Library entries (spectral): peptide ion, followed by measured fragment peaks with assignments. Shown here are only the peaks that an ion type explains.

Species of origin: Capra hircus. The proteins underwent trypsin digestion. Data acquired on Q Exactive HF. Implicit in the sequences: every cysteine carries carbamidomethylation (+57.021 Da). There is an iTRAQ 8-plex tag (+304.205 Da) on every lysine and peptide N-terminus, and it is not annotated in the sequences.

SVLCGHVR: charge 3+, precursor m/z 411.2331
    110.071 93 immonium H
    133.043 28 immonium C(cam)
    158.094 14 y1-NH3
    175.119 50 y1
    206.128 10 y3^2
    274.188 16 y2
    355.120 21 int CGH
    392.241 100 b1
    451.241 8 y4-NH3
    463.315 21 a2
    468.270 37 y4
    473.300 16 b2-H2O
    491.311 39 b2
    628.293 60 y5
    741.386 16 y6
Chance of being right: 0.99

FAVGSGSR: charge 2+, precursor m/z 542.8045
    112.087 32 immonium R-NH3
    158.092 54 y1-NH3
    175.119 79 y1
    245.125 26 y2-NH3
    262.153 9 y2
    302.147 32 y3-NH3
    319.172 15 y3
    389.176 22 y4-NH3
    406.204 16 y4
    424.283 28 a1
    446.199 48 y5-NH3
    452.277 82 b1
    463.226 64 y5
    495.320 13 a2
    523.315 70 b2
    545.267 12 y6-NH3
    562.294 52 y6
    615.318 9 y7-H2O
    616.308 10 y7-NH3
    622.379 17 b3
    633.332 100 y7
    679.404 13 b4
Chance of being right: 0.99